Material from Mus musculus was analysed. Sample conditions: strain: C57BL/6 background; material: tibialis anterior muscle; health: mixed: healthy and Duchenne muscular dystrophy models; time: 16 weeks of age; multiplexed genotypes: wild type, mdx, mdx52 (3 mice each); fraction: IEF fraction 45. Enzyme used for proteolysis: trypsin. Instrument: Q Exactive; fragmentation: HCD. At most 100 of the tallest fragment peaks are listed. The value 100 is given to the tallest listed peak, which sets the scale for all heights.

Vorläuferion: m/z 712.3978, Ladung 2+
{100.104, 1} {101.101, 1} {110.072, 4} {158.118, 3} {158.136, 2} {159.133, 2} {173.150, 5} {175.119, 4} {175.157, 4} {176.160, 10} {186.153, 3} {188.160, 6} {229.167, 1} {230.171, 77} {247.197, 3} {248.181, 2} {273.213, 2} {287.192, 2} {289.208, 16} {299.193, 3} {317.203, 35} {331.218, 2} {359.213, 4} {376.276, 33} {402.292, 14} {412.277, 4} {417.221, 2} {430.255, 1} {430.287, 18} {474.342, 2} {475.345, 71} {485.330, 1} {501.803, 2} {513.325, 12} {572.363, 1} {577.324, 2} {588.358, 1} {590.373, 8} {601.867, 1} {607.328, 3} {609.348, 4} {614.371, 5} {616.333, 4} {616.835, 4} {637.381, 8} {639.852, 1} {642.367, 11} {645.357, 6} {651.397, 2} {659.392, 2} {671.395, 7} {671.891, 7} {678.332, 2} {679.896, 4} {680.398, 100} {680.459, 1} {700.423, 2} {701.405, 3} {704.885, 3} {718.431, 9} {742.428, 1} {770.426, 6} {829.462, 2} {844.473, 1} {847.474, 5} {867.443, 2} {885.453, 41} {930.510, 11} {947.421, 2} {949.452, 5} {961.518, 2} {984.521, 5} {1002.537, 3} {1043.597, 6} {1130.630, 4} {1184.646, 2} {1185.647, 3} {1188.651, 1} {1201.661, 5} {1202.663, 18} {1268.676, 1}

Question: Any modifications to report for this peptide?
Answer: Yes, the peptide carries a TMT 6/10/11-plex tag on the N-terminus, oxidation on M3 and a TMT 6/10/11-plex tag on K8.

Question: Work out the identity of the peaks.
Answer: 680.398 p-64^2, 230.171 tag ion, 475.345 y_2, 885.453 b_6-64, 317.203 b_1, 376.276 y_1, 430.287 b_2, 289.208 a_1, 402.292 a_2, 513.325 b_3-64, 642.367 b_4-64, 930.510 y_6-64, 718.431 y_4, 590.373 y_3, 770.426 b_5-64, 1043.597 y_7-64, 984.521 b_7-64, 847.474 y_5, 949.452 b_6, 412.277 b_2-18, 701.405 y_4-17, 829.462 y_5-18, 700.423 y_4-18, 577.324 b_3, 572.363 y_3-18

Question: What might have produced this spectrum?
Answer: [TMT6plex]-SLM[Oxidation]EQDVK[TMT6plex] (0.99)